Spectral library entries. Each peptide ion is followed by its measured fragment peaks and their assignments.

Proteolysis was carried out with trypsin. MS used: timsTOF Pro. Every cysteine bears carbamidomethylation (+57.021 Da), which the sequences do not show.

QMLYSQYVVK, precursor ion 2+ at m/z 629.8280
	232.11;8% [a2]
	322.18;5%
	345.25;19% [y3]
	361.15;8% [int(YSQ-H2O)]
	373.19;11% [b3]
	379.16;38% [int(YSQ)]
	450.23;8%
	460.22;7%
	478.23;20% [int(SQYV)]
	508.31;16% [y4]
	508.32;6%
	514.23;5%
	518.24;5% [b4-H2O]
	539.29;6%
	542.22;11% [int(YSQY)]
	544.27;5%
	620.82;27% [precursor-H2O 2+]
	621.31;9% [precursor-NH3 2+]
	623.28;17% [b5]
	627.31;7%
	636.37;18% [y5]
	641.29;14%
	655.31;8%
	705.33;7%
	705.38;13% [y6-H2O]
	712.37;8%
	715.32;5%
	716.32;5%
	723.40;100% [y6]
	733.33;35% [b6-H2O]
	737.36;6%
	740.36;7%
	755.37;10%
	853.43;6%
	868.39;8%
	886.46;75% [y7]
	896.39;32% [b7-H2O]
	995.46;13% [b8-H2O]
	999.55;34% [y8]
	1224.58;9%
Assignment confidence: almost certain

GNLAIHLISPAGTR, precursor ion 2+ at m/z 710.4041
	285.15;4% [b3]
	339.16;1% [b4-NH3]
	356.19;5% [b4]
	364.23;2% [int(IHL)]
	441.28;4%
	469.27;3% [b5]
	501.27;4% [y5]
	532.81;3% [y10 2+]
	578.33;2% [a6]
	588.31;13% [y6]
	606.33;10% [b6]
	665.37;1%
	684.38;3%
	692.42;1%
	701.39;19% [y7]
	719.42;9% [b7]
	814.47;23% [y8]
	832.50;3% [b8]
	919.53;3% [b9]
	951.53;35% [y9]
	954.54;2%
	1064.61;3% [y10]
	1135.65;7% [y11]
	1248.73;4% [y12]
	1419.80;100% [precursor]
Assignment confidence: almost certain

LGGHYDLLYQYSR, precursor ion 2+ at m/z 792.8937
	337.19;2% [a4]
	365.19;2% [b4]
	500.26;2% [a5]
	528.25;4% [b5]
	553.27;2% [y4]
	643.28;4% [b6]
	701.38;1%
	707.83;2% [y11 2+]
	716.33;6% [y5]
	728.37;2% [a7]
	756.36;3% [b7]
	784.42;1%
	829.42;5% [y6]
	869.45;3% [b8]
	942.50;5% [y7]
	1057.53;5% [y8]
	1220.59;5% [y9]
	1357.65;6% [y10]
	1414.66;4% [y11]
	1471.69;6% [y12]
	1549.74;2%
	1566.76;5%
	1568.77;3%
	1584.77;100% [precursor]
	1588.86;2%
Assignment confidence: almost certain

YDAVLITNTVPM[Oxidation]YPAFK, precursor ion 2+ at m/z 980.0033
	350.13;6% [b3]
	387.20;5%
	399.22;8%
	449.20;11% [b4]
	462.27;17% [y4]
	463.22;5%
	486.27;5%
	534.29;7%
	556.29;7%
	562.29;28% [b5]
	576.27;4%
	642.38;6%
	647.38;5% [a6]
	675.37;25% [b6]
	728.37;4%
	758.41;4% [b7-H2O]
	776.42;8% [b7]
	796.43;4% [y14-H2O 2+]
	803.41;25%
	805.41;10%
	869.42;56% [y7]
	869.45;8%
	890.47;5% [b8]
	968.49;4% [y8]
	969.49;6%
	973.49;8% [b9-H2O]
	990.50;4%
	1069.54;6% [y9]
	1072.56;14% [b10-H2O]
	1090.57;14% [b10]
	1145.55;11%
	1284.62;19% [y11]
	1396.71;6%
	1402.71;4%
	1684.87;6%
	1852.92;5%
	1923.99;6%
	1939.98;100%
	1958.92;16%
	1958.99;60% [precursor]
Assignment confidence: almost certain